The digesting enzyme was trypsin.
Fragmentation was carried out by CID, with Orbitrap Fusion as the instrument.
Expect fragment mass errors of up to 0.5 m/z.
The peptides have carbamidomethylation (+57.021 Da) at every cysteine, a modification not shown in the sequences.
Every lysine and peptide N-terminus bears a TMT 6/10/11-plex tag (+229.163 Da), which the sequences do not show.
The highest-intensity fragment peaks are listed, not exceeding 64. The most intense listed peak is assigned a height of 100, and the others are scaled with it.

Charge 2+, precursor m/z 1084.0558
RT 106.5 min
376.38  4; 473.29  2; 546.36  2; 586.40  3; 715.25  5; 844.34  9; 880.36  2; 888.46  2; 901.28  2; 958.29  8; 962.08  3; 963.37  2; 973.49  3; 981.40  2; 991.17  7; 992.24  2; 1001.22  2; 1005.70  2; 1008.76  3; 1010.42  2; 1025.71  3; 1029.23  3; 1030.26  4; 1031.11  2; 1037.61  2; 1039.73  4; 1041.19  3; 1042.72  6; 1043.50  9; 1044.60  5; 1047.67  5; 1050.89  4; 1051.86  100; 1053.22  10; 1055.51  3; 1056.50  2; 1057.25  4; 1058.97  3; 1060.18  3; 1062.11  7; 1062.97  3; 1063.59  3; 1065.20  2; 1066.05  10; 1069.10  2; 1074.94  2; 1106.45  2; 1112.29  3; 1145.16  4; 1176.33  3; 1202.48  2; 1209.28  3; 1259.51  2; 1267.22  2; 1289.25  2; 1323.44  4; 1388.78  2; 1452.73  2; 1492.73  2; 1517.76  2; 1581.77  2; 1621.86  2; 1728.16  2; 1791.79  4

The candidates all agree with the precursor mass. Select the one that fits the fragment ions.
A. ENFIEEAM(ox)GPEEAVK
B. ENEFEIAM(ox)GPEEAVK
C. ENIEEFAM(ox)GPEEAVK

ENIEEFAM(ox)GPEEAVK, listed as C. Totals of matched b and y ions: 12 for A, 13 for B and 18 for C.

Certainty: 99%
Fragment assignments:
546.36 → y3
715.25 → b4
844.34 → b5
901.28 → y6
958.29 → y7
963.37 → a6
991.17 → b6
992.24 → b6 13C
1074.94 → prec-H2O++
1176.33 → y9
1209.28 → b8
1323.44 → y10